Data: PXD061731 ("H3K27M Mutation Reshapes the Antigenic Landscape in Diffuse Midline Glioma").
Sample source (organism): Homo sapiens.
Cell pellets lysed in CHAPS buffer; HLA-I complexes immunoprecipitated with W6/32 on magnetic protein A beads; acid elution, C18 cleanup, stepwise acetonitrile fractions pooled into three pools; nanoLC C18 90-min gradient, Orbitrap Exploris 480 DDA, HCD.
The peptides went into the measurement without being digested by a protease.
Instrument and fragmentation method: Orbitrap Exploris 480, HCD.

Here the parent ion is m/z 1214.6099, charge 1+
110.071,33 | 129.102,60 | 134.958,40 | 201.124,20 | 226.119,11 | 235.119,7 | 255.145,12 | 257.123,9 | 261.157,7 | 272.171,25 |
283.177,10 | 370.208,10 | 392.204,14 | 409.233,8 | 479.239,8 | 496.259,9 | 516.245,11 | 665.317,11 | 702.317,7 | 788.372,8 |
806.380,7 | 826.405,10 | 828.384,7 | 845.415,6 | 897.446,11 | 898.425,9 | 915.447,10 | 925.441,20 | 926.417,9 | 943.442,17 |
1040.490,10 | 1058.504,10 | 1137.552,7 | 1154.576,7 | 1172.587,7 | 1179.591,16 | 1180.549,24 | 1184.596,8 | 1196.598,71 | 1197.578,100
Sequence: QQLYWSHPR
How sure: 0.99
Not ruled out: n/a
Modified residues: none; Calculated monoisotopic mass: 1213.5992 Da; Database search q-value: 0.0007; Source protein: Small ribosomal subunit protein uS14 (RPS29, P62273); Residues: 4-12
Fragment assignments:
110.071 → Imm-H
235.119 → internal HP
257.123 → b2
272.171 → y2
370.208 → b3
409.233 → y3
479.239 → y4-NH3
496.259 → y4
516.245 → b4-NH3
665.317 → y5-NH3
702.317 → b5-NH3
788.372 → b6-H2O
806.380 → b6
828.384 → y6-NH3
845.415 → y6
915.447 → a7
925.441 → b7-H2O
926.417 → b7-NH3
943.442 → b7
1040.490 → b8
1196.598 → precursor-H2O
1197.578 → precursor-NH3